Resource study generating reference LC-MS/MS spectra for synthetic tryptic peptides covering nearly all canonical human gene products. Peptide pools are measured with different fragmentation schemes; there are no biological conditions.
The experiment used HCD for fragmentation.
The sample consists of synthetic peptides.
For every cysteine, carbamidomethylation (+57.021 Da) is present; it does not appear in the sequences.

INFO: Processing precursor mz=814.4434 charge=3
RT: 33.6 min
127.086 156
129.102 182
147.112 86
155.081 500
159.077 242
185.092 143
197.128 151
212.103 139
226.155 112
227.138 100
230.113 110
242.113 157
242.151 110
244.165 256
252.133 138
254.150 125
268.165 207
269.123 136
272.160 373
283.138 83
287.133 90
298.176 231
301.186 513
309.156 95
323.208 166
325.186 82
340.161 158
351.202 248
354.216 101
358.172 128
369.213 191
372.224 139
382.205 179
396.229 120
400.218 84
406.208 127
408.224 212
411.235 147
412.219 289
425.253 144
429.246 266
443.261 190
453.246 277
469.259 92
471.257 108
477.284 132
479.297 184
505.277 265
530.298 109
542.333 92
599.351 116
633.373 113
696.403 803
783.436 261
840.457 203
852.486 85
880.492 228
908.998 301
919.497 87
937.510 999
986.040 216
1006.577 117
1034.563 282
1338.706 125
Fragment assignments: 127.086 internal PG-CO, 129.102 y1-H2O, 147.112 y1, 155.081 internal PG, 159.077 b2, 185.092 internal SP, 226.155 y2-H2O, 227.138 y2-NH3, 242.113 internal PGS, 242.151 internal IQ, 244.165 y2, 252.133 internal PGP, 254.150 b3-H2O, 268.165 internal GLP, 272.160 b3, 283.138 internal QGP, 301.186 y3, 309.156 internal GPPG, 325.186 b4-H2O, 351.202 internal PPGV, 372.224 a5, 382.205 b5-H2O, 400.218 b5, 406.208 internal PGPPG, 411.235 y4-H2O, 412.219 y4-NH3, 429.246 y4, 443.261 a6, 453.246 b6-H2O, 469.259 y10^2+, 471.257 b6, 479.297 internal PPGVK, 505.277 internal PGPPGV, 542.333 y5, 599.351 y6, 696.403 y7, 783.436 y8, 840.457 y9, 908.998 y20^2+, 919.497 y10-H2O, 937.510 y10, 986.040 y22^2+, 1338.706 y15
Assignment: TGLAGAPGPPGVKGSSGLPGSPGIQGPK
P(correct): 99%
Next best: -
Modified residues: none; Elemental formula: C107H177N31O34; Theoretical neutral mass: 2440.3074 Da; Mass error: +0.4 ppm; Share of listed intensity explained: 75%; Bonds covered: 16 of 27; Observed mass: 2440.308 Da